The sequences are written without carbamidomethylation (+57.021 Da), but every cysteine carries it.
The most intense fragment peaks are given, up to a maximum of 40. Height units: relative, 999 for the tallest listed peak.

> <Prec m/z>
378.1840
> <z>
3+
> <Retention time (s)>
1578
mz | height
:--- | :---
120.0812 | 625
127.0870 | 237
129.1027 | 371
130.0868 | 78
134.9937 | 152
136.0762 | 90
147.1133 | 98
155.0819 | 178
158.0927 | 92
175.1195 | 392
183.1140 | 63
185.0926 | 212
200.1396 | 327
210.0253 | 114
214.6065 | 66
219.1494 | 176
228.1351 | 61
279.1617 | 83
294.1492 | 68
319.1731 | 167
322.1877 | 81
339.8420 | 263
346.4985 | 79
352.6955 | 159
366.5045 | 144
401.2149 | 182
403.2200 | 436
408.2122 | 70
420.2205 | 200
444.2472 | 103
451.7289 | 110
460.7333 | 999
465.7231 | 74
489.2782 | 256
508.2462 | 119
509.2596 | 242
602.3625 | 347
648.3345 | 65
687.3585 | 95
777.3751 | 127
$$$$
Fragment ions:
Imm-F 120.0812
y1-NH3 158.0927
y1 175.1195
a2 185.0926
y4²⁺ 279.1617
y8³⁺ 339.8420
y5²⁺ 352.6955
y3 401.2149
y6²⁺ 403.2200
y7-H2O²⁺ 451.7289
y7²⁺ 460.7333
y8²⁺ 509.2596
y5-NH3 687.3585
Candidate sequences:
* DPDTFRPER, 99%
PTMs: none | Elemental formula: C48H73N15O17 | Calculated mass: 1131.5309 Da | Precursor error: -0.6 ppm | Explained intensity: 50% | Backbone bonds with an ion: 7 of 8 | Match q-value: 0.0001 | Protein: Cytochrome P450 (CHLRE_01g027550v5, A0A2K3E6G3) | Protein positions: 250-258 | Organism: Chlamydomonas reinhardtii | Neutral mass: 1131.530 Da
Probable second peptide in the scan: LLKEEVTSGR [z=3] - y3 319.1731, y4 420.2205, y6 648.3345, y7 777.3751

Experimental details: Source species: Chlamydomonas reinhardtii. The study examines how the LHC-like protein LHL4, induced by UV-B and blue light photoreceptor signalling in Chlamydomonas reinhardtii, protects photosystem II under light stress. Crosslinking mass spectrometry was applied to LHL4-containing blue native gel bands from thylakoids to map its interaction with monomeric photosystem II core complexes. Proteins were digested with trypsin. Spectra from Orbitrap Exploris 480.